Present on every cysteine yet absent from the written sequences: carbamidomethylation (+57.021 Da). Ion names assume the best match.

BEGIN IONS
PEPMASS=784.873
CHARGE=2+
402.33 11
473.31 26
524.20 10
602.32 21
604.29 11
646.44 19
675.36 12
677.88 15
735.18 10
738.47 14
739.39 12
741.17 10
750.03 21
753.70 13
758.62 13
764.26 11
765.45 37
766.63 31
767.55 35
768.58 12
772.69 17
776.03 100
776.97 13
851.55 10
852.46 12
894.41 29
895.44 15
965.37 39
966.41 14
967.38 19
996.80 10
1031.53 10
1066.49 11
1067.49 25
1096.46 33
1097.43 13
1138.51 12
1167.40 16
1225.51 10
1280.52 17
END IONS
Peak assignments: 402.33 = y3, 473.31 = y4, 602.32 = y5, 765.45 = y6, 894.41 = y7, 965.37 = y8, 1096.46 = y9, 1225.51 = y10, 677.88 = y11^2, 604.29 = b5, 675.36 = b6, 967.38 = b8, 1167.40 = b10, 1280.52 = b11, 776.03 = p-H2O^2, 895.44 = y7 M+1, 966.41 = y8 M+1, 1097.43 = y9 M+1
Call: TLEEMAEYEAINR
Certainty: 0.90
Other possibilities: none close
PTMs: none
Formula: C66H105N17O25S
Calculated monoisotopic mass: 1567.7188 Da
Matched intensity: 57%
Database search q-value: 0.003
Neutral mass: 1567.731 Da
Residues whose order the peaks leave open: T1-L2, N12-R13

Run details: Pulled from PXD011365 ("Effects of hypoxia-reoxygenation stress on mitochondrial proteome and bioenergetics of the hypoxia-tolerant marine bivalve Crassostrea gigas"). The sample analysed here came from Magallana gigas. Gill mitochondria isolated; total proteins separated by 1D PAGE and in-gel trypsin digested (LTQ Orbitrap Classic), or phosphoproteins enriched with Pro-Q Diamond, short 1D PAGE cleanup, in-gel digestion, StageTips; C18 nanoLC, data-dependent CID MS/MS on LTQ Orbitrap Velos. Sample details: material: gill mitochondria; extract: phosphoprotein-enriched mitochondrial proteins. Protease used: trypsin. Fragments were measured at unit resolution, so match them within 0.5 m/z.